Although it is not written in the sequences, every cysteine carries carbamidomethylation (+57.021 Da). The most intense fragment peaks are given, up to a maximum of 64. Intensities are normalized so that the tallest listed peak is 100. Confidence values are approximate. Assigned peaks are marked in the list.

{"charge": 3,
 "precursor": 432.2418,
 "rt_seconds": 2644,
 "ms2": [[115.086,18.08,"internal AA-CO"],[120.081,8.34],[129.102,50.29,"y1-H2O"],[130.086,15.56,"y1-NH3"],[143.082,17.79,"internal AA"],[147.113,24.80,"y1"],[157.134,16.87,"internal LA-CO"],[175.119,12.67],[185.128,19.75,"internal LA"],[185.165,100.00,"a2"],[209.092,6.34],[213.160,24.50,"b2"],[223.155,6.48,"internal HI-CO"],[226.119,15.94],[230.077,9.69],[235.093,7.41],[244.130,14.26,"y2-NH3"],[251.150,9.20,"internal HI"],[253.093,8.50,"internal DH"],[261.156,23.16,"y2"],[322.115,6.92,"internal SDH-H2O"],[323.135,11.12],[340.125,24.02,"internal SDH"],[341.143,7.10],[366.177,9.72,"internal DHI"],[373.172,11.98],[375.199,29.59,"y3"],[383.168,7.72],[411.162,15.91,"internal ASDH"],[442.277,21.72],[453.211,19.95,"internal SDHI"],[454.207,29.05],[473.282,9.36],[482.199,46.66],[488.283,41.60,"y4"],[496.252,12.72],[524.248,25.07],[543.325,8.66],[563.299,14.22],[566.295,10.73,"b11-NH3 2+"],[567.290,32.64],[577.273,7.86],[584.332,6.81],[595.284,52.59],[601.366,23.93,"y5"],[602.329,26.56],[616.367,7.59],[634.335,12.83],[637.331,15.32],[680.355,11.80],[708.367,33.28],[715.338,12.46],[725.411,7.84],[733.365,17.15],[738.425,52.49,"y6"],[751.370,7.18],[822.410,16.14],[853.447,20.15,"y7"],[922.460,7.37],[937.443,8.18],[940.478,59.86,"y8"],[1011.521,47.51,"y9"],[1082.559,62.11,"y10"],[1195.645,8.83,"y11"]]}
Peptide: VLAASDHIINNK
Probability: 0.99
Modifications: none
Elemental formula: C56H95N17O18
Backbone bonds with an ion: 11 of 11

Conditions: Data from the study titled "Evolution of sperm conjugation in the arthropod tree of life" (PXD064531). Experimental condition: organism: Cuerna striata; material: spermatostyles (pooled from several males); extract: SDS-PAGE gel slice, in-gel tryptic digest; fraction: gel slice 4. Proteolysis was carried out with trypsin. Which instrument? Orbitrap Fusion Lumos.